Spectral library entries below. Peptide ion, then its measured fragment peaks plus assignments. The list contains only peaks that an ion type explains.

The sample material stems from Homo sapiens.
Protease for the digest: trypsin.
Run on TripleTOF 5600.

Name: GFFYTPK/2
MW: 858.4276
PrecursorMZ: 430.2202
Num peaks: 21
84.081 19 Imm-K-NH3
120.080 360 Imm-F
136.077 18 Imm-Y
147.111 36 y1
177.101 483 a2
199.107 13 internal-TP
205.094 155 b2
226.156 62 y2-H2O
244.164 408 y2
319.171 15 y5-H2O++
327.201 21 y3-H2O
328.178 69 y5++
345.217 99 y3
352.163 38 b3
401.714 18 y6++
412.186 19 internal-FYT
421.217 34 parent-H2O++
490.275 87 y4-H2O
508.278 225 y4
637.344 39 y5-H2O
655.344 999 y5
Confidence in the match: 0.99